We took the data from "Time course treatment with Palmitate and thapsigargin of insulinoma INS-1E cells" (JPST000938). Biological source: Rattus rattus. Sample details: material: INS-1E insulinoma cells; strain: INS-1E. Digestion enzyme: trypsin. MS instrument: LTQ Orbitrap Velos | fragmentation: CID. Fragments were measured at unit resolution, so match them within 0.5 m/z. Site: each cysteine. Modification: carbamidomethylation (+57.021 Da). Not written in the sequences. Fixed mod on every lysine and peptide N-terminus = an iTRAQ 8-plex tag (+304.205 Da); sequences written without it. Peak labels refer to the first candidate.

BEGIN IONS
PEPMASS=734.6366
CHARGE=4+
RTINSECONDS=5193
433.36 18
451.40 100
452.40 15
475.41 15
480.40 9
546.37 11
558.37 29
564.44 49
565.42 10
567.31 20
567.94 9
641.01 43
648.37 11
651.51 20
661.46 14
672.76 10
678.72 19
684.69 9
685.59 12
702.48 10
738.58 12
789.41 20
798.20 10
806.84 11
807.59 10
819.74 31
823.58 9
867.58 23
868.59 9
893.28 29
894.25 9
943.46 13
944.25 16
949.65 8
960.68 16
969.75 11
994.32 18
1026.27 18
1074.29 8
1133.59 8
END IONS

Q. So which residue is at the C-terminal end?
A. Lysine, written K.

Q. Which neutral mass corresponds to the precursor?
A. It comes to 2934.517 Da, via (m/z − 1.00728) × 4.

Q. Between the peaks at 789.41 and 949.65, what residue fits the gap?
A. A difference of 160.24 is observed; it matches cysteine (C) with carbamidomethylation, residue mass 160.03.

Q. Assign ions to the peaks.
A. b1 (433.36) | y1 (451.40) | y1 isotope (452.40) | b2 or y2-18 (546.37) | y2 (564.44) | y2 isotope (565.42) | y3 (651.51) | b3 (661.46) | y4 (738.58) | b4 (789.41) | y12(2+) (819.74) | y5 (867.58) | y5 isotope (868.59) | y13(2+) (893.28) | y14(2+) (943.46) | b5 (949.65) | b14-18(2+) (969.75) | y15(2+) (994.32) | b15-18(2+) (1026.27) | y16(2+) (1074.29) | b7-18 (1133.59)

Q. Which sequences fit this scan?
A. QLDQCTTFANEIETIESSLK
Assignment confidence: confident